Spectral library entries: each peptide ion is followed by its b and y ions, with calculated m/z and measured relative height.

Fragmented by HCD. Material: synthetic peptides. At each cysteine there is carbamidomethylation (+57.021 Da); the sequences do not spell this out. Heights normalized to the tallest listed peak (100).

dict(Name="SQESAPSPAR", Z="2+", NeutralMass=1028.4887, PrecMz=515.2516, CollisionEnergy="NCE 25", MZ=[175.119,216.098,264.150,343.209,345.140,407.706,430.241,432.173,471.736,503.210,527.294,598.331,685.363,814.405], intensity=[1,52,2,4,21,1,2,6,2,13,100,18,40,59], ion=["y1","b2","y5 2+","y3","b3","y8 2+","y4","b4","y9 2+","b5","y5","y6","y7","y8"])

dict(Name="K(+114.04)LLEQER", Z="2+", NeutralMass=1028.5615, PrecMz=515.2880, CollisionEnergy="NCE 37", MZ=[175.119,304.162,356.229,432.220,469.313,561.263,674.347,787.431], intensity=[16,5,5,17,6,31,100,44], ion=["y1","y2","b2","y3","b3","y4","y5","y6"])

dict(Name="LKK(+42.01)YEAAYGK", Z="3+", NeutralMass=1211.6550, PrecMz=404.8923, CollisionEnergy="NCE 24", MZ=[147.113,204.134,219.621,242.186,255.140,352.703,367.198,388.221,412.292,438.235,509.272,550.293,575.355,638.314,704.398,775.435,846.472,971.483], intensity=[16,62,5,3,11,18,76,18,11,87,100,53,11,19,17,15,9,4], ion=["y1","y2","y4 2+","b2","y5 2+","b5 2+","y3","b6 2+","b3","y4","y5","y9 2+","b4","y6","b5","b6","b7","y8"])

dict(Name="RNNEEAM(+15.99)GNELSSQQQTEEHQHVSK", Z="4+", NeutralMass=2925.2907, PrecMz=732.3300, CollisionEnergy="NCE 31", MZ=[234.145,322.143,333.213,357.662,385.194,431.180,470.272,514.237,516.712,581.233,643.279,675.823,714.317,735.390,739.853,783.369,826.885,861.352,864.432,883.427,918.373,947.948,993.475,1004.970,1032.416,1033.480,1094.522,1161.459,1222.581,1350.640], intensity=[16,12,8,12,5,6,14,22,5,30,59,6,74,11,7,31,100,26,9,42,11,14,8,10,6,18,19,20,9,4], ion=["y2","b5 2+","y3","b6 2+","b3","b7 2+","y4","b4","b9 2+","b10 2+","b5","y11 2+","b6","y6","y12 2+","y13 2+","y14 2+","b7","y7","y15 2+","b8","y16 2+","y8","y17 2+","b9","y18 2+","y9","b10","y10","y11"])

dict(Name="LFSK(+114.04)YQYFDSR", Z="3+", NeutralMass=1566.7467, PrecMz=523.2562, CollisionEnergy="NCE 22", MZ=[261.160,262.151,262.627,344.158,348.192,377.178,408.188,441.229,489.719,522.761,524.246,590.330,596.295,610.788,653.809,654.304,687.310,727.839,753.393,815.368,881.452,978.432,1044.515], intensity=[23,18,5,9,2,16,3,11,4,8,46,3,1,6,2,100,52,32,6,8,11,10,4], ion=["b2","y2","y4 2+","y5 2+","b3","y3","y6 2+","b6 2+","y7 2+","b7 2+","y4","b4","b8 2+","y8 2+","b9 2+","y9 2+","y5","y10 2+","b5","y6","b6","y7","b7"])

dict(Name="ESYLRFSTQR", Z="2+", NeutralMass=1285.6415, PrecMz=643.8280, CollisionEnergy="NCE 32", MZ=[175.119,217.082,303.178,380.145,397.717,404.225,454.259,491.257,493.229,535.791,579.307,638.326,649.330,796.399,883.431,984.479,1112.537], intensity=[83,14,8,16,4,9,6,24,3,7,100,69,18,5,5,11,24], ion=["y1","b2","y2","b3","y6 2+","y3","y7 2+","y4","b4","y8 2+","y9 2+","y5","b5","b6","b7","b8","b9"])

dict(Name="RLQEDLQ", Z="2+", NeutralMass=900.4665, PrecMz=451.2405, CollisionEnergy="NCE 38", MZ=[147.076,260.160,270.192,398.251,527.294,642.321,755.405], intensity=[29,2,7,10,11,100,6], ion=["y1","y2","b2","b3","b4","b5","b6"])

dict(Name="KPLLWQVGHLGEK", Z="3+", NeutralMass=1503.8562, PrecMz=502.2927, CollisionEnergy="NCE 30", MZ=[147.113,167.092,226.155,276.155,292.164,319.705,320.674,333.177,339.239,370.208,383.734,446.261,452.323,527.277,530.309,583.320,583.819,586.851,615.361,638.402,640.341,679.883,688.888,739.410,766.461,865.529,867.468,922.551,1053.548,1166.632,1279.716], intensity=[17,1,9,11,9,11,13,21,9,8,8,27,31,14,8,20,19,2,2,31,100,16,72,60,27,4,22,5,24,14,3], ion=["y1","y3 2+","b2","y2","y5 2+","b5 2+","y6 2+","y3","b3","y7 2+","b6 2+","y4","b4","y9 2+","b9 2+","y5","y10 2+","b10 2+","b11 2+","b5","y6","b12 2+","y12 2+","y7","b6","b7","y8","b8","y9","y10","y11"])